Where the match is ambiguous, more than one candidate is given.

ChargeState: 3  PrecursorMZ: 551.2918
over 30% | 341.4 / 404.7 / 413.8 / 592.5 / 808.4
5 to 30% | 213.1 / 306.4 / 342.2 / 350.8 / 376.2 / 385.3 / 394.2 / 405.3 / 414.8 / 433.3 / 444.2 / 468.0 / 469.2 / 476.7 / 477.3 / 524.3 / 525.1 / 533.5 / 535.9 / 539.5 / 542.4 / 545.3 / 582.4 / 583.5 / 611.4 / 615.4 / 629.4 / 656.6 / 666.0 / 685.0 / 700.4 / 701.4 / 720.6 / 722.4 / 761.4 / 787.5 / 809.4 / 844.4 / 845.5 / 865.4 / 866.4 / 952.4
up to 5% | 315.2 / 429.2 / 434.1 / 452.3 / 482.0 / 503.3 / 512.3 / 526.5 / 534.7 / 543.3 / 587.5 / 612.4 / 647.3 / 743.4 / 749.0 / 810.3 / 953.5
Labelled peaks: 213.1 [y2+ +GH], 469.2 [y5+ +QGA], 582.4 [y6+ +L], 808.4 [y8+ +PE], 404.7 [y8++], 865.4 [y9+ +G], 433.3 [y9++], 952.4 [y10+ +S], 476.7 [y10++], 512.3 [y11++ +A], 429.2 [b3+ +[TMT6plex]-AGA], 542.4 [b4+ +I], 629.4 [b5+ +S], 700.4 [b6+ +A], 350.8 [b6++], 787.5 [b7+ +S], 394.2 [b7++], 844.4 [b8+ +G], 535.9 [b10++ +PE], 592.5 [b11++ +L], 656.6 [b12++ +Q], 685.0 [b13++ +G], 720.6 [b14++ +A], 749.0 [b15++ +G], 611.4 [b5-H2O+], 413.8 [b8-H2O++], 545.3 [parent-H2O+++], 543.3 [b4+ iso1], 701.4 [b6+ iso1], 809.4 [y8+ iso1], 845.5 [b8+ iso1], 866.4 [y9+ iso1], 953.5 [y10+ iso1]
Possible identities:
1. [TMT6plex]-AGAISASGPELQGAGH: near certain
Modifications: a TMT 6/10/11-plex tag on the N-terminus
Elemental formula: C67[13C]4H115N20[15N]O24
Mass error: +0.4 ppm
Matched intensity: 65%
Bonds covered: 12 of 15
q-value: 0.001
Observed mass: 1650.854 Da
Cleavage: one end was not made by the enzyme
Order not fixed by the main ion series: A1-A3, P9-E10

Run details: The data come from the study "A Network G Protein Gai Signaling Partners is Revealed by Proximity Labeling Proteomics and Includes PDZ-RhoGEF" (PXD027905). Taxonomy: Homo sapiens. The proteins were cleaved with trypsin. Instrument and fragmentation method: Orbitrap Fusion, CID. Fragment tolerance: 0.5 m/z.